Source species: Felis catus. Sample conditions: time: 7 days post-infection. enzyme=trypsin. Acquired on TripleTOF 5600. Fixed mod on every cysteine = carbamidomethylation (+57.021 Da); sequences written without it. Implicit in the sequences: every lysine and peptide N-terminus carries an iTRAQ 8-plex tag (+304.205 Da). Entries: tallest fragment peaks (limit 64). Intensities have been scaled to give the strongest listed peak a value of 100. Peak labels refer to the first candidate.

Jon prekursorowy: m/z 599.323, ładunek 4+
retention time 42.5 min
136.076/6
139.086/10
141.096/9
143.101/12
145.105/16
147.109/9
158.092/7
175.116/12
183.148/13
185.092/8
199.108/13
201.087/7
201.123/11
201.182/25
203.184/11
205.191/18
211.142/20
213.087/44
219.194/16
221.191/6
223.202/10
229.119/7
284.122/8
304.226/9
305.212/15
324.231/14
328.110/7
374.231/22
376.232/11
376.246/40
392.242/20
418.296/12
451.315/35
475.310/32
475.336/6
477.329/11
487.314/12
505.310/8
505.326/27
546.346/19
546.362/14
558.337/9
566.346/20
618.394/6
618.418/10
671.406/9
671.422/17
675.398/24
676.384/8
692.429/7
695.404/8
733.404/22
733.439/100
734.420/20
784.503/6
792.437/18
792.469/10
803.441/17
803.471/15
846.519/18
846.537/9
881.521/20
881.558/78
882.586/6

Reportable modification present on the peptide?
Modifications to report: none.

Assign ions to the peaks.
284.12: int. PDA; 305.21: whole tag; 328.11: int. DPD; 392.24: b1; 451.32: y1; 477.33: a2; 487.31: b2-18; 505.33: b2; 566.35: y2; 733.44: b4; 792.44: y4; 846.52: b5

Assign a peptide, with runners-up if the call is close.
SLLDIISDPDAGTPEDK
Confidence: 0.99